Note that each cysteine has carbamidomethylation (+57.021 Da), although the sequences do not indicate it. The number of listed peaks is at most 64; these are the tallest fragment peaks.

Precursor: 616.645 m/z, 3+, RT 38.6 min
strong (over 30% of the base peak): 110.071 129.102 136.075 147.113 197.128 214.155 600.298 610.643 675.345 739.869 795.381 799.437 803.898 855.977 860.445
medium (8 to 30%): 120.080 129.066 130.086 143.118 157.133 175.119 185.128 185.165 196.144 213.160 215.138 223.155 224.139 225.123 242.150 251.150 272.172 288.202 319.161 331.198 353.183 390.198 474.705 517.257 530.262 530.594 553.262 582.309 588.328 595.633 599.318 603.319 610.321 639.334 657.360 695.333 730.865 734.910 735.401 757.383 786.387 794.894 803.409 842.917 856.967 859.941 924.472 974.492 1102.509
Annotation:
147.11 y1
319.16 y3
390.20 y4
553.26 y5
695.33 y7
582.31 y11^2+
675.35 y13^2+
739.87 y14^2+
803.90 y15^2+
860.45 y16^2+
242.15 b2
129.10 y1-18
130.09 y1-17
730.87 y14-18^2+
794.89 y15-18^2+
795.38 y15-17^2+
224.14 b2-18
225.12 b2-17
353.18 b3-17
639.33 b12-18^2+
214.16 a2
610.64 precursor-18^3+
924.47 precursor^2+
129.07 internal AG
136.08 imm(Y)
Assignment: QLQEDAARLQAAYAGDK (confidence 99%)
Calculated mass: 1846.9173 Da
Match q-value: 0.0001
Order taken from the database: D5-A6, A7-Q10, G15-D16

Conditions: The study covers Homo sapiens and Mus musculus. Experimental condition: strain: C57BL/6; material: cerebellum; genotype: wild type; extract: whole tissue lysate (8 M urea); method: Orbitrap Exploris 480. Proteins were cut into peptides with trypsin. The method of fragmentation was HCD.